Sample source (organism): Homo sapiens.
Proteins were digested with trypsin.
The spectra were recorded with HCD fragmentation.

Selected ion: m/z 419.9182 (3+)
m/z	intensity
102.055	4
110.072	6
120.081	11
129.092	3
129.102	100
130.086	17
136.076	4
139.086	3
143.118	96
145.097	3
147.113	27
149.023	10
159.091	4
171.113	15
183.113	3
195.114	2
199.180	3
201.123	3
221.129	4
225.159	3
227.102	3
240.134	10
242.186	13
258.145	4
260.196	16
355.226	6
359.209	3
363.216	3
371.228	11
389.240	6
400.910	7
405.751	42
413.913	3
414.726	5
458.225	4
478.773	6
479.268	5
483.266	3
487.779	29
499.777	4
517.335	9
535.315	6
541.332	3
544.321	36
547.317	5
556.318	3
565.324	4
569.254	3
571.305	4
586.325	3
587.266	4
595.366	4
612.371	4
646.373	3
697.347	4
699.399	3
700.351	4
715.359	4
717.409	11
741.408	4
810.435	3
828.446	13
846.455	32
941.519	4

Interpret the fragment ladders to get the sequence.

The precursor ion (m/z 419.9182, charge 3+) has a neutral mass of 1256.733 Da.

From the C-terminus, the y series, with water plus one proton (19.018) as its origin:
y1 147.113: +128.095 = K
y2 260.196: +113.083 = L/I
y3 389.240: +129.044 = E
y4 517.335: +128.095 = K
y5 646.373: +129.038 = E
y6 717.409: +71.036 = A
y7 846.455: +129.046 = E
Taking the last y ion from MH+ leaves 411.29 = an unresolved gap

In the b series, reading runs from the N-terminus and begins at a proton (1.007):
b2 171.113: +170.106 = a gap that could be A + V, or G + L/I
b? 541.332: +370.219 = an unresolved gap
b? 612.371: +71.039 = A
b? 741.408: +129.037 = E

The complement of y 846.455 lies 241.18 from b 171.113: a gap that could be K + L/I

Partial sequence: <gap 170.106><gap 241.18>EAEKELK. Leu and Ile weigh the same, so both are written L.

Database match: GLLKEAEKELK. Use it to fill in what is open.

170.106: GL, 170.106 by calculation
241.18: LK, 241.179 by calculation
The whole peptide comes to 1256.734 Da, against 1256.733 measured.

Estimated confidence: 99%
Matched peaks:
102.055  Imm-E
129.102  y1-H2O
130.086  y1-NH3
143.118  a2
147.113  y1
171.113  b2
240.134  int(KE-H2O)
242.186  y2-H2O
258.145  int(KE)
260.196  y2
359.209  y6²⁺
363.216  y9³⁺
371.228  y3-H2O
389.240  y3
400.910  y10³⁺
413.913  precursor-H2O³⁺
414.726  y7-H2O²⁺
458.225  int(KEAE)
478.773  y8-H2O²⁺
479.268  y8-NH3²⁺
487.779  y8²⁺
499.777  b9²⁺
517.335  y4
535.315  y9-H2O²⁺
541.332  b5
544.321  y9²⁺
547.317  b10-H2O²⁺
556.318  b10²⁺
612.371  b6
646.373  y5
699.399  y6-H2O
717.409  y6
741.408  b7
828.446  y7-H2O
846.455  y7